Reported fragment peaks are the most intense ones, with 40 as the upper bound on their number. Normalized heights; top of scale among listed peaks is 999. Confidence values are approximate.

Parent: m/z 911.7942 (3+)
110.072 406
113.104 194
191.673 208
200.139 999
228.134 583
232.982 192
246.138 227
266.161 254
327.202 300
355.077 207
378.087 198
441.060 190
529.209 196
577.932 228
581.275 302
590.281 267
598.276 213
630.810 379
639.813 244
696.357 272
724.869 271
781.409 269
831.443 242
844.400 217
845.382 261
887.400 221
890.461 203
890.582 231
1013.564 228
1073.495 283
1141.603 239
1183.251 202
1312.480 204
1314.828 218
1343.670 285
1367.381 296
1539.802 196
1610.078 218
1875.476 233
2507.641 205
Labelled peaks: y7+ (845.382) | y9+ (1073.495) | b2+ (228.134) | b3+ (327.202) | b11++ (590.281) | b12++ (639.813) | b13++ (696.357) | b14++ (724.869) | b15++ (781.409) | y2-H2O+ (266.161) | b11-H2O++ (581.275) | b12-H2O++ (630.810) | a2+ (200.139) | p-CH4SO+++ (890.461) | imm. H (110.072)
Call: NIVAYHEGGHTVIGLVLDEADM(ox)VHK (very likely)
Modifications: oxidation on M22
Formula: C120H189N33O38S
Calculated monoisotopic mass: 2732.3592 Da
Mass error: +0.6 ppm
Explained intensity: 49%
Backbone bonds with an ion: 9 of 24
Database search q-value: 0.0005
Observed mass: 2732.361 Da
Residues the ladder does not order: N1-I2, A4-T11, L17-D18, E19-K25

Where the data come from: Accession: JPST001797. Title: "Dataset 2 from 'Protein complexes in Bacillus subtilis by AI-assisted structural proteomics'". Sample: Bacillus subtilis subsp. subtilis str. 168. In-cell DSSO crosslinking, lysis, insoluble debris fraction, tryptic digestion, SCX enrichment/fractionation then peptide SEC; LC-MS/MS on Q Exactive HF with Ultimate 3000 UHPLC. Sample conditions: strain: 168; material: cell debris (insoluble fraction); treatment: in-cell crosslinking with DSSO; fraction: SCX 14. The sample was digested using trypsin. Recorded on Q Exactive HF.